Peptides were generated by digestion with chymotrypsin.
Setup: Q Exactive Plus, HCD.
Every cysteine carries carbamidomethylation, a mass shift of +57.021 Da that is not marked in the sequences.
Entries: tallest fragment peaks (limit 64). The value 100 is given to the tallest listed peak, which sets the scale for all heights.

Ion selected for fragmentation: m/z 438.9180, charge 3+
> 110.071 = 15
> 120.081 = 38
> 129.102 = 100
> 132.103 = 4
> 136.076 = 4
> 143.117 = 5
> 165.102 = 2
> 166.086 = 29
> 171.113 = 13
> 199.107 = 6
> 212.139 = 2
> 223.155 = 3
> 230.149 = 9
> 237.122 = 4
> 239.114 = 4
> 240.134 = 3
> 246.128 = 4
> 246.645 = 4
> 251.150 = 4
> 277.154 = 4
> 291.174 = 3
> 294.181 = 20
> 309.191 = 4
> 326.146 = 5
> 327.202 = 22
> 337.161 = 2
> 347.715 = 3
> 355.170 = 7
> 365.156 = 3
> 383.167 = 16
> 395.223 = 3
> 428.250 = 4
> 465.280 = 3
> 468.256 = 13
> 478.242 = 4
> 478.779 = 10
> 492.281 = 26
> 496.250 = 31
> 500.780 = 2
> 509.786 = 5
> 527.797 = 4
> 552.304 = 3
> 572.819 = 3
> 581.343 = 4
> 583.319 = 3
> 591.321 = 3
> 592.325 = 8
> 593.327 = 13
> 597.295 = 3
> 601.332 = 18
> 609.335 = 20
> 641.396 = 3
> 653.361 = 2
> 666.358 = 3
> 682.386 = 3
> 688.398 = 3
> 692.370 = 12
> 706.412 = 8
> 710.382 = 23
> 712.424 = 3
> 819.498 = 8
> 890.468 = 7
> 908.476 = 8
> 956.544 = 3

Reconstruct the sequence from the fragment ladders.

At charge 3+, a precursor m/z of 438.9180 gives a neutral mass of 1313.732 Da.

Reading from the C-terminal end, the y series starts at water plus a proton (19.018):
y1 166.086: +147.068 = F
y2 294.181: +128.095 = K
y3 395.223: +101.042 = T
y4 492.281: +97.058 = P
y5 593.327: +101.046 = T
y6 706.412: +113.085 = L/I
y7 819.498: +113.086 = L/I
y8 956.544: +137.046 = H
Mass difference, last y ion to MH+: 358.20 = a gap that this step does not resolve

b series, read from the N-terminus, starting from a proton (1.007):
b2 171.113: +170.106 = a gap (could be A + V, or G + L/I, in either order)
b 496.250: +325.137 = a gap that this step does not resolve
b 609.335: +113.085 = L/I

Between the cleavages of b 171.113 and y 956.544, by the precursor mass: 188.09 = a gap (could be S + T, in either order)

These singly charged ions give only part of the sequence: (170.106 Da)(188.09 Da)HLLTPTKF. Each L may be isoleucine.

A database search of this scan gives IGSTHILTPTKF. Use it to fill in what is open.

Gap 170.106 -> IG (170.106)
Gap 188.09 -> ST (188.080)
Peptide mass: 1313.734 Da (calculated).

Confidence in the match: very strong
Marked peaks: 110.071 H immonium; 120.081 F immonium; 143.117 a2; 166.086 y1; 171.113 b2; 199.107 int TP; 223.155 int HI-CO; 230.149 a3; 239.114 int TH; 240.134 b3-H2O; 246.645 y4 2+; 251.150 int HI; 277.154 y2-NH3; 294.181 y2; 309.191 int PTK-H2O; 326.146 int STH; 327.202 int PTK; 383.167 int GSTH; 395.223 y3; 428.250 int TPTK; 465.280 int THIL; 468.256 a5; 478.242 b5-H2O; 478.779 y8 2+; 492.281 y4; 496.250 b5; 572.819 y10 2+; 581.343 a6; 591.321 b6-H2O; 592.325 y11-H2O 2+; 593.327 y5; 601.332 y11 2+; 609.335 b6; 688.398 y6-H2O; 706.412 y6; 819.498 y7; 956.544 y8